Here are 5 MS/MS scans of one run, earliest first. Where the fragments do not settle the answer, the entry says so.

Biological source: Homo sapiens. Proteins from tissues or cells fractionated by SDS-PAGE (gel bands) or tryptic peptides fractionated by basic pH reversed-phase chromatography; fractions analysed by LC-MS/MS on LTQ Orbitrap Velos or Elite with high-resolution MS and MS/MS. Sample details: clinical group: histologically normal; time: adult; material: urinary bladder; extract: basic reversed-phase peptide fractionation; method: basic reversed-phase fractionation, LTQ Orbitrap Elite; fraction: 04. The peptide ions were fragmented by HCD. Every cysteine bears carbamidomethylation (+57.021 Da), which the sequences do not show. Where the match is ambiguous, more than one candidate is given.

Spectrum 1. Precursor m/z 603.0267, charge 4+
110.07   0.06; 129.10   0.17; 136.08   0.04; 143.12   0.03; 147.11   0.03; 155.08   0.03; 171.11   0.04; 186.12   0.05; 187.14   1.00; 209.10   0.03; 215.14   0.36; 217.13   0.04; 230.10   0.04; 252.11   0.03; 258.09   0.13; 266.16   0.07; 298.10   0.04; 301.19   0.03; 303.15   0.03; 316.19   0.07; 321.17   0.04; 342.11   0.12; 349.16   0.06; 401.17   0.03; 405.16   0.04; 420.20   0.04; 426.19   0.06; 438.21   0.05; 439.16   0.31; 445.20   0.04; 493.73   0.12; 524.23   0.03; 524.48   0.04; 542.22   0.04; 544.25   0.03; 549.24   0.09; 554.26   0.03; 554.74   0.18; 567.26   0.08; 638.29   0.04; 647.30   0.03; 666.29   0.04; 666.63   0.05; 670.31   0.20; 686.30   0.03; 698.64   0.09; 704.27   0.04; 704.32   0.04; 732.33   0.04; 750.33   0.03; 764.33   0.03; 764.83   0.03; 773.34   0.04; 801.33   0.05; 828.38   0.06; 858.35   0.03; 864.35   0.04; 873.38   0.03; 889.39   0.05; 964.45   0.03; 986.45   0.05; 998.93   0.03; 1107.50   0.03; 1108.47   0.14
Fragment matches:
342.11 y2 +CY
439.16 y3 +P
567.26 y4 +K
704.32 y5 +H
864.35 y6 +C
1108.47 y8 +PF
554.74 y8²⁺
647.30 y10²⁺ +GK
773.34 y12²⁺ +HD
873.38 y14²⁺ +AE
998.93 y17²⁺ +GGH
666.29 y17³⁺
698.64 y18³⁺ +P
524.23 y18⁴⁺
732.33 y19³⁺ +T
215.14 b2 +TL
316.19 b3 +T
764.33 y12-H2O²⁺
764.83 y12-NH3²⁺
187.14 a2
155.08 PG internal
186.12 GK internal
209.10 HA internal
230.10 PC-CO internal
252.11 GGH internal
258.09 PC internal
266.16 HK internal
298.10 CH internal
349.16 PGGH internal
405.16 PFC internal
420.20 PGGHA internal
426.19 CHK internal
438.21 HDGK internal
542.22 PFCH internal
549.24 PGGHAE internal
670.31 PFCHK internal
110.07 immonium H
136.08 immonium Y
524.48 y18⁴⁺ M+1
666.63 y17³⁺ M+1
Candidates:
1. TLTPGGHAEHDGKPFCHKPCY - 0.99
Precursor mass error: -0.5 ppm | Organism: Homo sapiens | Order not fixed by the main ion series: T1-L2, G5-H7, A8-E9, H10-D11, G12-K13, P14-F15, C20-Y21

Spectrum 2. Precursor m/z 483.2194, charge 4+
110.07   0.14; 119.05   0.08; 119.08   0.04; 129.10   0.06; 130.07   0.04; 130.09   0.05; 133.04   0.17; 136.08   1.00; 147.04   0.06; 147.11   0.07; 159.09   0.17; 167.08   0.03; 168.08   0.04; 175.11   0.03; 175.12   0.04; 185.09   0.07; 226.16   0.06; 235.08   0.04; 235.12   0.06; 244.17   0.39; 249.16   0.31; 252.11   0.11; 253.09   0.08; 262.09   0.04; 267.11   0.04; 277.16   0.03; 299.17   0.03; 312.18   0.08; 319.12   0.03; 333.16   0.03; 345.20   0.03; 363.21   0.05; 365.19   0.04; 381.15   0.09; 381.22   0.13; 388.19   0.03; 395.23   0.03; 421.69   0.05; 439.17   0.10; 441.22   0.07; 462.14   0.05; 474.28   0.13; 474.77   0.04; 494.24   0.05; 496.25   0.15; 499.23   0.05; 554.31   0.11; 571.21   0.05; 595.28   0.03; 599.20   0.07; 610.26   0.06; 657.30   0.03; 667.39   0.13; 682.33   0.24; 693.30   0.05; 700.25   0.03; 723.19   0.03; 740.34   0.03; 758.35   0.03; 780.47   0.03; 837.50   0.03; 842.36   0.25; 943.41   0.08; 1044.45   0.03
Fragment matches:
147.11 y1 +K
244.17 y2 +P
381.22 y3 +H
496.25 y4 +D
682.33 y5 +W
842.36 y6 +C
421.69 y6²⁺
943.41 y7 +T
1044.45 y8 +T
277.16 b2 +YI
657.30 b5 +N[Deamidated]HQ
758.35 b6 +T
129.10 y1-H2O
130.09 y1-NH3
226.16 y2-H2O
363.21 y3-H2O
333.16 y5-NH3²⁺
740.34 b6-H2O
249.16 a2
235.12 HP internal
253.09 N[Deamidated]H internal
262.09 TC internal
381.15 N[Deamidated]HQ internal
439.17 WDH internal
462.14 CWD internal
494.24 IN[Deamidated]HQ internal
599.20 CWDH internal
110.07 immonium H
133.04 immonium C(cam)
136.08 immonium Y
159.09 immonium W
Candidates:
1. YIN[Deamidated]HQTQTTCWDHPK - 0.65
2. YINHQ[Deamidated]TQTTCWDHPK - 0.35
The peaks do not settle the modification site.
Organism: Homo sapiens

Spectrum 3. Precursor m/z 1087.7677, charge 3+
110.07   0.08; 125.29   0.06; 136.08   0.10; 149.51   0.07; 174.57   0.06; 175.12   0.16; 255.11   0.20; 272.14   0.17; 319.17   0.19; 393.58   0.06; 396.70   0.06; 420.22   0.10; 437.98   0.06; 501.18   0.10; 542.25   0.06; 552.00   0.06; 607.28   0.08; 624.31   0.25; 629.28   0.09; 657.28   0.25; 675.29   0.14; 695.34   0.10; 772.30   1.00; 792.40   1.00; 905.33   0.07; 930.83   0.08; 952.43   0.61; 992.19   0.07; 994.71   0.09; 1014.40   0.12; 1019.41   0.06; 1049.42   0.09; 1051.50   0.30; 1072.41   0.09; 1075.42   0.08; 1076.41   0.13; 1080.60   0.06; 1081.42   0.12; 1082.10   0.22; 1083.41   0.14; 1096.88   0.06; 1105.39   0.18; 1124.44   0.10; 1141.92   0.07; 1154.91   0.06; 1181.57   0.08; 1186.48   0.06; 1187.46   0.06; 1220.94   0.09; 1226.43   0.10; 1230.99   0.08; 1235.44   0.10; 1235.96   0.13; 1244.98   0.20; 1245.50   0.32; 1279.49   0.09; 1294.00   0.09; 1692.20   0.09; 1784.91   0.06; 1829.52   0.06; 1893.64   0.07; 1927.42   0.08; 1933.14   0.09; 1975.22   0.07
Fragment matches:
175.12 y1 +R
319.17 y3 +GS
420.22 y4 +T
624.31 y6 +GF
695.34 y7 +A
792.40 y8 +P
396.70 y8²⁺
952.43 y9 +C
1051.50 y10 +V
542.25 b4
657.28 b5 +N[Deamidated]
607.28 y6-NH3
629.28 a5
1082.10 prec-NH3³⁺
501.18 PCQN[Deamidated] internal
110.07 immonium H
136.08 immonium Y
Candidates:
1. RPCQN[Deamidated]GGQCHDSESSSYVCVCPAGFTGSR - 0.90
Precursor mass error: -9.7 ppm | Organism: Homo sapiens | Order not fixed by the main ion series: R1-Q4, G6-C19, G24-F25, G27-S28

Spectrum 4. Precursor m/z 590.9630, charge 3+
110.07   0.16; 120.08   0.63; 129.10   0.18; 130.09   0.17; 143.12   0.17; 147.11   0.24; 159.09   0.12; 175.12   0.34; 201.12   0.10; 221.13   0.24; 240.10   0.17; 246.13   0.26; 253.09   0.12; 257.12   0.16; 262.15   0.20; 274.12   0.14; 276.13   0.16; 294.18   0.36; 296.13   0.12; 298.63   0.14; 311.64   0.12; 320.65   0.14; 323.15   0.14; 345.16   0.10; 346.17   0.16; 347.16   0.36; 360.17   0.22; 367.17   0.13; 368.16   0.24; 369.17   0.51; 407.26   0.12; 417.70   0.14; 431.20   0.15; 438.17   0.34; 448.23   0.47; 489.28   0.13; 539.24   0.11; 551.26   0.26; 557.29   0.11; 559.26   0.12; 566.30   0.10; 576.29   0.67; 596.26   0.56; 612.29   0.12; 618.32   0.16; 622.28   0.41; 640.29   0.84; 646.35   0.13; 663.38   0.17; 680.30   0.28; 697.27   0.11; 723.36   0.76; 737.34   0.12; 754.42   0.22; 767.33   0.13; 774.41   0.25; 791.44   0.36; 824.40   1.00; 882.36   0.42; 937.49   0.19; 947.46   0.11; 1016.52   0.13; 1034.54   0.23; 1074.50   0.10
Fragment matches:
175.12 y1 +R
262.15 y2 +S
448.23 y3 +W
576.29 y4 +Q
723.36 y5 +F
824.40 y6 +T
937.49 y7 +L
1034.54 y8 +P
566.30 y9²⁺ +P
274.12 b2 +CL
345.16 b3 +A
539.24 b5 +HG
640.29 b6 +T
320.65 b6²⁺
737.34 b7 +P
369.17 b7²⁺
417.70 b8²⁺ +P
431.20 y3-NH3
559.26 y4-NH3
557.29 y9-H2O²⁺
622.28 b6-H2O
311.64 b6-H2O²⁺
360.17 b7-H2O²⁺
246.13 a2
612.29 a6
276.13 FQ internal
296.13 HGT internal
367.17 AHGT internal
110.07 immonium H
120.08 immonium F
159.09 immonium W
Candidates:
1. CLAHGTPPLTFQWSR - 0.99
Precursor mass error: +0.0 ppm | Organism: Homo sapiens | Order not fixed by the main ion series: C1-L2, H4-G5

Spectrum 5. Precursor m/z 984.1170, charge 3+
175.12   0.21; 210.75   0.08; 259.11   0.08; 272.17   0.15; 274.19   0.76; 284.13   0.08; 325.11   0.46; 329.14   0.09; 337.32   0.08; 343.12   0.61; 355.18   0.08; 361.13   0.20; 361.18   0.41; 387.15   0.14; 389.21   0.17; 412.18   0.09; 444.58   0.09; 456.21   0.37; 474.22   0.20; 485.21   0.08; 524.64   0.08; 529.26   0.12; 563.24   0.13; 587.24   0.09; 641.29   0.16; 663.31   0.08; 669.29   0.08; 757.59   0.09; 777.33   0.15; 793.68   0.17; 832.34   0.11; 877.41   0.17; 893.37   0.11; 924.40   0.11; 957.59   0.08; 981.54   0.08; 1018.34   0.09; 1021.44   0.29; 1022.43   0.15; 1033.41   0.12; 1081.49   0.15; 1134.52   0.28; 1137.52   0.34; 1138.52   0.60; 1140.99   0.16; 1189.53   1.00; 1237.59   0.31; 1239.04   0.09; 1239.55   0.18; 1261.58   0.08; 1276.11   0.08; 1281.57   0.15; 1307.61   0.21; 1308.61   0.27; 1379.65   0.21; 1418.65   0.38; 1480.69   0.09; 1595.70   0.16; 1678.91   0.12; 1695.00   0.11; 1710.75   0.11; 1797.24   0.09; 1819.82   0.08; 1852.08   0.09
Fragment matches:
175.12 y1 +R
274.19 y2 +V
389.21 y3 +D
893.37 y7
1021.44 y8 +Q
1134.52 y9 +I
1281.57 y10 +F
641.29 y10²⁺
1418.65 y11 +H
1140.99 y19²⁺
1189.53 y20²⁺ +P
1239.04 y21²⁺ +V
361.13 b4
474.22 b5 +I
343.12 b4-H2O
456.21 b5-H2O
284.13 PGE internal
412.18 PGEQ internal
1239.55 y21²⁺ M+1
Candidates:
1. DGSTIVPGEQGAEYQHFIQQCTDDVR - 0.90
Precursor mass error: +3.1 ppm | Organism: Homo sapiens | Order not fixed by the main ion series: D1-T4, G8-Q15, Q20-D23